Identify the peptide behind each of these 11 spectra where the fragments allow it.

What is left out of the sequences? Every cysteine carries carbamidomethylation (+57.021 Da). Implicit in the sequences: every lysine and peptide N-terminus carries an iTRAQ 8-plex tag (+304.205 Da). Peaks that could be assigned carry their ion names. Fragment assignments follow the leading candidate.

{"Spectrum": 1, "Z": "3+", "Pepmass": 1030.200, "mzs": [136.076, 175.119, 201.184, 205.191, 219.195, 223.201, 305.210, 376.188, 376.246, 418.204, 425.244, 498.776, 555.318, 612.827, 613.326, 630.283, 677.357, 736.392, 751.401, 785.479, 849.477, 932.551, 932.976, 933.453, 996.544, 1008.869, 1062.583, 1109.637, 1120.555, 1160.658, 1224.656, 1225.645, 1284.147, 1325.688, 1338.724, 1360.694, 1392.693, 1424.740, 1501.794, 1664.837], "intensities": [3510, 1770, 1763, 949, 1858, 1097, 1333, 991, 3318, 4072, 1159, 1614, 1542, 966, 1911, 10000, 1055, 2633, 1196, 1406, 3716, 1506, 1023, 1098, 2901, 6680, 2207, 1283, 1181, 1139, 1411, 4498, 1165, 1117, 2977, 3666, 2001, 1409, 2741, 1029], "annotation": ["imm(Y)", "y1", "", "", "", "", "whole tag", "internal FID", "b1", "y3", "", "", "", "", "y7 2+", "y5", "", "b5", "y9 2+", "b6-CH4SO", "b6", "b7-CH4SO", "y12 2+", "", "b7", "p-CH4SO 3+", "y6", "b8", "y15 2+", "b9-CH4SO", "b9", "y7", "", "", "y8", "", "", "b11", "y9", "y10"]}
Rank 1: AM[+15.9949]GGVLFIDEAYYLYKPDNER
Match probability: 99%
Also possible: none
Calculated monoisotopic mass: 3087.5837 Da; Taxon: Phaeodactylum tricornutum

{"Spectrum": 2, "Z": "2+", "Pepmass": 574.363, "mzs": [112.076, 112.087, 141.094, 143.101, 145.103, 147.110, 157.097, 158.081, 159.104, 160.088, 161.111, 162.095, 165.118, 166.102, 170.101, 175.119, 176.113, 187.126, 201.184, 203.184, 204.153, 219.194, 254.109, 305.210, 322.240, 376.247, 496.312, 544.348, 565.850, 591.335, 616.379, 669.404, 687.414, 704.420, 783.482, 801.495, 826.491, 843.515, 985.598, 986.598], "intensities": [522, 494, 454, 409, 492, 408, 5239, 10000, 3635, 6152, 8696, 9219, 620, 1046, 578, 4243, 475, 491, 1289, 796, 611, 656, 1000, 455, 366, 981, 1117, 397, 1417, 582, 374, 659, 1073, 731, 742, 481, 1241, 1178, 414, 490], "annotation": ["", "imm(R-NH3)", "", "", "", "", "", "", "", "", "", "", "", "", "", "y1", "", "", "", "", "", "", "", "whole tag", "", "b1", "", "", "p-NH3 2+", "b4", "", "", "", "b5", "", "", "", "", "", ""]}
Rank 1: AGGTLIRR
Match probability: 90%
Also possible: none
Calculated monoisotopic mass: 1146.7140 Da; Taxon: Phaeodactylum tricornutum

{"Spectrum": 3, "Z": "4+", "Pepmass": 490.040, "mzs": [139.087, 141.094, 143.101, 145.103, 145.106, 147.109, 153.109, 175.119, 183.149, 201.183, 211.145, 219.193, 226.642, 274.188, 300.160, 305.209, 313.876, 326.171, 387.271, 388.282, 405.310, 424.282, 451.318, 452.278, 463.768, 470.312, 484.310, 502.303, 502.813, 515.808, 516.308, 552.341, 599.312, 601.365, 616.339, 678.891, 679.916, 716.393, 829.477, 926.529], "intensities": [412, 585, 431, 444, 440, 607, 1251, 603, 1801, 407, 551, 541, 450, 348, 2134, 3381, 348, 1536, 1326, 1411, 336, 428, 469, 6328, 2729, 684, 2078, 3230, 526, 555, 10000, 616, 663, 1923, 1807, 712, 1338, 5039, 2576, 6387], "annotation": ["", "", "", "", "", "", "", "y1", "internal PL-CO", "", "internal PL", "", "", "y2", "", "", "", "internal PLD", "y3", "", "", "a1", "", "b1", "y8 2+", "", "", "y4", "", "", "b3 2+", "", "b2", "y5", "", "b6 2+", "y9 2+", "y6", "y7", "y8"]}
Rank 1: FM[+15.9949]KPLDVDLVR
Match probability: 99%
Also possible: none
Calculated monoisotopic mass: 1956.1328 Da; Taxon: Phaeodactylum tricornutum

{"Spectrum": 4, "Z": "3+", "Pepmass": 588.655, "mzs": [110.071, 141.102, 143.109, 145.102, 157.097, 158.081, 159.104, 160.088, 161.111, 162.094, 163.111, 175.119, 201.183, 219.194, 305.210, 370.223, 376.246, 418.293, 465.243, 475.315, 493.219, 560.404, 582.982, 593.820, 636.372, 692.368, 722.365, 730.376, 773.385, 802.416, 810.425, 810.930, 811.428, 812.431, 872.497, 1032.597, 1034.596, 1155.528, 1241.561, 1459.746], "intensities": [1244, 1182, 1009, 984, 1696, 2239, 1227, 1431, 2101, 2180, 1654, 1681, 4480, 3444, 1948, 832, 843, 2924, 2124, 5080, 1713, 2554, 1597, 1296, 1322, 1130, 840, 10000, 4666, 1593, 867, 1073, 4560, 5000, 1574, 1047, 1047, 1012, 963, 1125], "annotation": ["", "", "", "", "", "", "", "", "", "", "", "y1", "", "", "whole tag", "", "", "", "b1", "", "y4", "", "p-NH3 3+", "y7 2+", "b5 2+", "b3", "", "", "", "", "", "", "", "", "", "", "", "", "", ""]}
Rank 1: CINFKTCGR
Match probability: 90%
Also possible: none
Calculated monoisotopic mass: 1762.9432 Da; Taxon: Phaeodactylum tricornutum

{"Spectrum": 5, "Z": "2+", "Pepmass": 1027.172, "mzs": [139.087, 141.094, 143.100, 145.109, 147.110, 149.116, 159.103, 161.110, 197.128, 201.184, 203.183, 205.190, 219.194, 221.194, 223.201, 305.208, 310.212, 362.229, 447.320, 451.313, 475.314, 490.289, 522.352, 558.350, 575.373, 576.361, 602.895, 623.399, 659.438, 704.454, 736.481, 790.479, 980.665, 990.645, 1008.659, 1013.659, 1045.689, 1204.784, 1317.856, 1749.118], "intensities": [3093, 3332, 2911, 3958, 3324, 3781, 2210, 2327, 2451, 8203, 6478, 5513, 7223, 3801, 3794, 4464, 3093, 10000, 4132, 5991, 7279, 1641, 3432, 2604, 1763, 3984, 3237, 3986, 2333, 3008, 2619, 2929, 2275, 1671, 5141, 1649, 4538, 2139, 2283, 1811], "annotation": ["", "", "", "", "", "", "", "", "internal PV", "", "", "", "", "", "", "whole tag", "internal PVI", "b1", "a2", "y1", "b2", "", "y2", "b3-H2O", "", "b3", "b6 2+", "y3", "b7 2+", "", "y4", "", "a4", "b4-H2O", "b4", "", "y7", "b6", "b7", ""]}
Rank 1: GITKPVIITAK
Match probability: 99%
Also possible: none
Calculated monoisotopic mass: 2052.3439 Da; Taxon: Phaeodactylum tricornutum

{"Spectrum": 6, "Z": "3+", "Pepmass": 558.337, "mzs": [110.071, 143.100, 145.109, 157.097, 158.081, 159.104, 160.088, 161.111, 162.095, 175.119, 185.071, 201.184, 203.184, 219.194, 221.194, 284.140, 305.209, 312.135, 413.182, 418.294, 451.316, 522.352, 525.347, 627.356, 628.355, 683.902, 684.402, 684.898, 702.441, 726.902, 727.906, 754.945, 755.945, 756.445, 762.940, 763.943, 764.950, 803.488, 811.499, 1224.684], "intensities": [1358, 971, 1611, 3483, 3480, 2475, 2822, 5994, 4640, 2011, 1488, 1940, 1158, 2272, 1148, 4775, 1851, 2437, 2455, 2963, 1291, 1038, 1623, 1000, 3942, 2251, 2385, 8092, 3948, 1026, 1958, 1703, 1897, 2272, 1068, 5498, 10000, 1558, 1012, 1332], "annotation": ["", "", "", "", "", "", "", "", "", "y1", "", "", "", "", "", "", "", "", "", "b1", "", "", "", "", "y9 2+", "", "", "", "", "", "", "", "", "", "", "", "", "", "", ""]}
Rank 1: LGLSGKNYGR
Match probability: 60%
Also possible: another sequence or form 40%

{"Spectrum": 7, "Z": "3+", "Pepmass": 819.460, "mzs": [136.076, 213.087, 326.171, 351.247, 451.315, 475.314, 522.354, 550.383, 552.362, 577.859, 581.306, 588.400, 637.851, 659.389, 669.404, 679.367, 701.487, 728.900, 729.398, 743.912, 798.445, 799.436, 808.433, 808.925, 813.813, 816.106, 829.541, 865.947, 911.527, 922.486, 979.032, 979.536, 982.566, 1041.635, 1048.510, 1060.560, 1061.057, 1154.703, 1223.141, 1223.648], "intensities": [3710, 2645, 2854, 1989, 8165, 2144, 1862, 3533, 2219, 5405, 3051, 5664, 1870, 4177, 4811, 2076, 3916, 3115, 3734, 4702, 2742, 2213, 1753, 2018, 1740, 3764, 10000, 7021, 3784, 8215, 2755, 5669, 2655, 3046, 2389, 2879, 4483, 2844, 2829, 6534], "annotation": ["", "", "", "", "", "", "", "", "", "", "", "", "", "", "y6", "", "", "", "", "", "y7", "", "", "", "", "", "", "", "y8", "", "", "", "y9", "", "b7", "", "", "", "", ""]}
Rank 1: VEGNESQILTVALEPGQVLR
Match probability: 90%
Also possible: none
Calculated monoisotopic mass: 2455.3589 Da; Taxon: Phaeodactylum tricornutum

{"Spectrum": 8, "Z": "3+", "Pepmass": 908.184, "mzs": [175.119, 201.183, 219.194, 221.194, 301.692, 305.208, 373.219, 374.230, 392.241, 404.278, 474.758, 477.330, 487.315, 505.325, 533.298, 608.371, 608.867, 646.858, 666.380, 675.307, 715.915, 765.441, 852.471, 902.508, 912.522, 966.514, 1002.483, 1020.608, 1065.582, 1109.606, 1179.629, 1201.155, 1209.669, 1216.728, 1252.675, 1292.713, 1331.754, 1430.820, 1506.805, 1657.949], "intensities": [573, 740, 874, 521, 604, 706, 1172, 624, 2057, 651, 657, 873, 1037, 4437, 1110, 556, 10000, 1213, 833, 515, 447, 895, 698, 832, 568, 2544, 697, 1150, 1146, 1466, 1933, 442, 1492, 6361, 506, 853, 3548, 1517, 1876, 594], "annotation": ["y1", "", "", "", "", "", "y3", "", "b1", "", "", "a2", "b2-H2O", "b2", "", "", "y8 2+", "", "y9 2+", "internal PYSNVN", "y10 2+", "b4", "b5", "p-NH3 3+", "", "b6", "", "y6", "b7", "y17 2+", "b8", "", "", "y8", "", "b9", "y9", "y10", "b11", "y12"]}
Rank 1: SLPYSNVNLVDPVTNKPTR
Match probability: 99%
Also possible: none
Calculated monoisotopic mass: 2721.5275 Da; Taxon: Phaeodactylum tricornutum

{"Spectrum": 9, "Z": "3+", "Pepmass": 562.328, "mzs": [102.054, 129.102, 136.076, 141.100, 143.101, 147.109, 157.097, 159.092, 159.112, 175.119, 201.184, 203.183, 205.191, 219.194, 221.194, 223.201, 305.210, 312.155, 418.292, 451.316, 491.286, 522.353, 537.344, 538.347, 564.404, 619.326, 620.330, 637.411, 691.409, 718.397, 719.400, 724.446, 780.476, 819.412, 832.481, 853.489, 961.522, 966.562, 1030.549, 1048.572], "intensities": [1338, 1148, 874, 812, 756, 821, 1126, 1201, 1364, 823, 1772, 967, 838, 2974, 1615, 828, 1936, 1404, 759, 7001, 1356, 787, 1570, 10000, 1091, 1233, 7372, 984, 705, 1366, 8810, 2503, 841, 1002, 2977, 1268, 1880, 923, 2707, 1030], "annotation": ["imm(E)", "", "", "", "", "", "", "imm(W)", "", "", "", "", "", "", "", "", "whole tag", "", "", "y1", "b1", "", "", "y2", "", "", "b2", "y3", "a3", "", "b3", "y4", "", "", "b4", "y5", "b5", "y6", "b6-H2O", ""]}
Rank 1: WEVLESVSK
Match probability: 99%
Also possible: none
Calculated monoisotopic mass: 1683.9657 Da; Taxon: Phaeodactylum tricornutum

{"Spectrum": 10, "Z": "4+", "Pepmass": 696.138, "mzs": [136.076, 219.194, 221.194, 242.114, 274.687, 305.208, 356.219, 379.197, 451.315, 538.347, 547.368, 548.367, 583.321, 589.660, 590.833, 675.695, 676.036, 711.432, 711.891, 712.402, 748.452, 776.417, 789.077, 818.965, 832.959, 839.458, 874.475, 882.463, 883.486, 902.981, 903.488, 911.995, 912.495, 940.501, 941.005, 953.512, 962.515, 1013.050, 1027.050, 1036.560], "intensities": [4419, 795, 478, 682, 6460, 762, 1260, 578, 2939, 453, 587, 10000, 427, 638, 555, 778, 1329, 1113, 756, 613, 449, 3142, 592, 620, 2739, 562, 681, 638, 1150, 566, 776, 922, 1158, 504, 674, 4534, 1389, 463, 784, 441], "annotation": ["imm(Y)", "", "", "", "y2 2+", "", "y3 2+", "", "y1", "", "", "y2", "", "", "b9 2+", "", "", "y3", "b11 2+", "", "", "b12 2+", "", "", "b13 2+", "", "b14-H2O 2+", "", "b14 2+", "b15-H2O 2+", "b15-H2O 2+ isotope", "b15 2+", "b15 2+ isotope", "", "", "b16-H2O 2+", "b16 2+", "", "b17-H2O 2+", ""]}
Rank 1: ATAPVVAEHIEEITGTFYPK
Match probability: 99%
Also possible: none
Calculated monoisotopic mass: 2780.5210 Da; Taxon: Phaeodactylum tricornutum

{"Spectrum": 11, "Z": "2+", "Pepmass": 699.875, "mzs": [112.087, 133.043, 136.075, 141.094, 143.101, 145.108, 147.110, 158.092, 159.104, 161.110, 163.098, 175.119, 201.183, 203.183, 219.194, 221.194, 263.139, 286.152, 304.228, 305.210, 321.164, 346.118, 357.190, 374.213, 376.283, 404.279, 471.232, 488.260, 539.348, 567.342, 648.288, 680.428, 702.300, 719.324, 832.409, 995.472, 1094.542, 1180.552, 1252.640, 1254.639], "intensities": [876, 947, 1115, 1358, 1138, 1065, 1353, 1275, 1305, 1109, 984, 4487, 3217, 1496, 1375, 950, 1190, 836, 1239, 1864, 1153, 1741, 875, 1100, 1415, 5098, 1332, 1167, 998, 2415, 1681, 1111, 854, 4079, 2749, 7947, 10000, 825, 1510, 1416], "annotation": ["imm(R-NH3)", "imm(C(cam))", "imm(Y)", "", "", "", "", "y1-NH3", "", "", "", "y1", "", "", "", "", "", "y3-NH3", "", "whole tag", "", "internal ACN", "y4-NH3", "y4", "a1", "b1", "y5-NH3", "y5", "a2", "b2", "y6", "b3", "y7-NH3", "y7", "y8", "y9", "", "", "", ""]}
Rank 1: VYIACNAGAR
Match probability: 99%
Also possible: none
Calculated monoisotopic mass: 1397.7392 Da; Taxon: Phaeodactylum tricornutum

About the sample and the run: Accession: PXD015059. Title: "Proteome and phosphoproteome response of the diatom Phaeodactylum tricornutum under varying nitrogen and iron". The sample is from Phaeodactylum tricornutum. Enzyme used for proteolysis: trypsin. The data come from LTQ Orbitrap Velos.